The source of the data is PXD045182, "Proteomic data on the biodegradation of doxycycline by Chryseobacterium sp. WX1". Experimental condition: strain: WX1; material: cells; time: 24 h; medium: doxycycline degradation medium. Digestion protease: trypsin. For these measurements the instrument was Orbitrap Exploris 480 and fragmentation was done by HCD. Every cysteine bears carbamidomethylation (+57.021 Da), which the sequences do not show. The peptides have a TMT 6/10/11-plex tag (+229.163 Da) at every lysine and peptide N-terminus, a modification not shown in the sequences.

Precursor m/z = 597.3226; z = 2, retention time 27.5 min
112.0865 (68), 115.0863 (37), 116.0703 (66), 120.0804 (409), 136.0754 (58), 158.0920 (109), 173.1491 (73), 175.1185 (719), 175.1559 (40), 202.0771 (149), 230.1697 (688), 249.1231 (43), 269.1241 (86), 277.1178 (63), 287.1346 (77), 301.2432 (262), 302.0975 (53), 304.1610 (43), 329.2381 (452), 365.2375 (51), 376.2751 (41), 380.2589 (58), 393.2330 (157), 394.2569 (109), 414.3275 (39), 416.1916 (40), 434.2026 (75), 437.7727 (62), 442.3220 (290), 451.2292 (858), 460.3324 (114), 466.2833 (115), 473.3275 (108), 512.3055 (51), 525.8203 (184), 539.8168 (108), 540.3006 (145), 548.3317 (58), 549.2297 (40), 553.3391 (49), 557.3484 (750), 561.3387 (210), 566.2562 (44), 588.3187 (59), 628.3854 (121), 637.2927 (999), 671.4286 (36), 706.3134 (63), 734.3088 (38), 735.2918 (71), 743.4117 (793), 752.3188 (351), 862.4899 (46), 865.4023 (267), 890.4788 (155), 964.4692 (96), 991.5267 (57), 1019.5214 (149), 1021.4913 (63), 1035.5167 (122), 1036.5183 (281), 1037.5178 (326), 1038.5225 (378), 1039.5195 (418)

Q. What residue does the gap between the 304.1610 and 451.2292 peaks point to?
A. Delta = 147.0682; match: phenylalanine (F) (residue mass 147.0684).

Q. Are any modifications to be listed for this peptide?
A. Yes. To be listed: deamidation on N3.

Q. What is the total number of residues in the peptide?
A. Residues: 8.

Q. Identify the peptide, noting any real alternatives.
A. VLN(deam)ADFER (prob. 0.99)

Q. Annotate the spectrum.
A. 175.12 -> y1 | 304.16 -> y2 | 451.23 -> y3 | 566.26 -> y4 | 637.29 -> y5 | 752.32 -> y6 | 865.40 -> y7 | 329.24 -> b1 | 442.32 -> b2 | 557.35 -> b3 | 628.39 -> b4 | 743.41 -> b5 | 890.48 -> b6 | 1019.52 -> b7 | 158.09 -> y1-NH3 | 287.13 -> y2-NH3 | 434.20 -> y3-NH3 | 549.23 -> y4-NH3 | 734.31 -> y6-H2O | 735.29 -> y6-NH3 | 301.24 -> a1 | 414.33 -> a2 | 862.49 -> a6 | 991.53 -> a7 | 588.32 -> precursor-H2O++ | 249.12 -> int. FE-CO | 277.12 -> int. FE | 302.10 -> int. N(deam)AD | 112.09 -> imm R-NH3 | 120.08 -> imm F | 230.17 -> cleaved tag